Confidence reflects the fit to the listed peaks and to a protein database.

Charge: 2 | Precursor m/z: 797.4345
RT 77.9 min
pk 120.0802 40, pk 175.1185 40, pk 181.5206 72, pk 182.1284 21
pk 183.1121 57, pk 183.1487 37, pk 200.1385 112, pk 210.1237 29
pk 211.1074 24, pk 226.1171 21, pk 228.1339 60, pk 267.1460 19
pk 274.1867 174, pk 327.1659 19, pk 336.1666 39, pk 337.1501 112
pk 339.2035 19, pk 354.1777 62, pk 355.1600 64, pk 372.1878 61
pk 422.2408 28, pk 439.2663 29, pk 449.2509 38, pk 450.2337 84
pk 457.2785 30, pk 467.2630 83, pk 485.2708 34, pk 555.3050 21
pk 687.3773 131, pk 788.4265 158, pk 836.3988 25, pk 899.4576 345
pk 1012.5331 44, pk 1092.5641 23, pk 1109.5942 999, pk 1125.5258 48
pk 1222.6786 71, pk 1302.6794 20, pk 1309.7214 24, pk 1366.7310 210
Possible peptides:
- QVGSLPLPDQGLDVR (almost certain, 99%)
PTMs: none
Calculated monoisotopic mass: 1592.8522 Da
Mass error: +1.4 ppm
Species: Toxoplasma gondii
Neutral mass: 1592.854 Da
Order not shown by the fragments: Q1-V2, P8-D9, Q10-G11, L12-D13
Ion assignments: 1109.59 y10 | 899.46 y8 | 1366.73 y13 | 274.19 y2 | 788.43 precursor-H2O^2+ | 687.38 y6 | 200.14 a2 | 450.23 y8^2+ | 467.26 b5-H2O | 1222.68 y11 | 355.16 b4-NH3 | 354.18 b4-H2O | 372.19 b4 | 228.13 b2 | 1012.53 y9 | 175.12 y1 | 485.27 b5 | 457.28 a5 | 210.12 b2-H2O | 1309.72 y12 | 211.11 b2-NH3 | 1092.56 b11 | 555.31 y10^2+ | 267.15 b3-H2O

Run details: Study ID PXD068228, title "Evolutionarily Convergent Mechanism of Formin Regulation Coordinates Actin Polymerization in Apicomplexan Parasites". Source species: Toxoplasma gondii ME49. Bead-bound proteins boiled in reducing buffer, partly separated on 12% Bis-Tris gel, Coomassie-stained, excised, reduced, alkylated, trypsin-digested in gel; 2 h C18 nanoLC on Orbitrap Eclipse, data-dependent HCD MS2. Experimental condition: strain: ME49; extract: in-gel tryptic digest. Cleaved with trypsin. Which instrument? Orbitrap Eclipse.